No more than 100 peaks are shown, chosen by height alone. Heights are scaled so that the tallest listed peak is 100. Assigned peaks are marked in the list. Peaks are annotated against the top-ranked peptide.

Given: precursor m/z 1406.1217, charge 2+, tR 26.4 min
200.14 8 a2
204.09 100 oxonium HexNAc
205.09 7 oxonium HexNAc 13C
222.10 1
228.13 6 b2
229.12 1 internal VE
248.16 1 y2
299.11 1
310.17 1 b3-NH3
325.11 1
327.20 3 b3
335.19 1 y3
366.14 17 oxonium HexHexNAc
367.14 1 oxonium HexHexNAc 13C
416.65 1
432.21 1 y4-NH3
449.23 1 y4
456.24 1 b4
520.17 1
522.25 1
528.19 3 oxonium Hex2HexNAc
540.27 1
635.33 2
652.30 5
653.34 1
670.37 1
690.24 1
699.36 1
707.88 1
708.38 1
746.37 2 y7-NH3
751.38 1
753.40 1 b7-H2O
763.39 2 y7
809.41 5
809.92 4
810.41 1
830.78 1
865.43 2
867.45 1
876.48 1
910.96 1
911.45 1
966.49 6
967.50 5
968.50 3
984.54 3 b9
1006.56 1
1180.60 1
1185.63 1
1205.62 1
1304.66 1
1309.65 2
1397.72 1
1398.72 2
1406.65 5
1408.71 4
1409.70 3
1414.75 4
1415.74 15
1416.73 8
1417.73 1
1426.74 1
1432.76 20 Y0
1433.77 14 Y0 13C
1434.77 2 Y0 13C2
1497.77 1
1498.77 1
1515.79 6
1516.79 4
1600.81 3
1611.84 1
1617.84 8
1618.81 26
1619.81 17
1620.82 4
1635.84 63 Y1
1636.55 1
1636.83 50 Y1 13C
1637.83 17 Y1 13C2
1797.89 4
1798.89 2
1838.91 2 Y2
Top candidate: QVVETLTNVN[Glycan:HexNAc2Hex6]STK (probable, 90%)
Elemental formula: C112H191N19O63
Mass error: -1.3 ppm
Matched intensity: 65%
Bond coverage: 7 of 12
Protein's organism: Phaeodactylum tricornutum
Precursor neutral mass: 2810.229 Da
Stretches of unproven order: Q1-V2, T5-L6, T7-V9, T12-K13

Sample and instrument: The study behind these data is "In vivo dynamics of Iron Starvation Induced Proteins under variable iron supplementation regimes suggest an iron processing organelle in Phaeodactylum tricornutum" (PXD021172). Organism(s): Phaeodactylum tricornutum. Recorded for this sample: material: cells. The protease here was trypsin. MS instrument: Q Exactive Plus.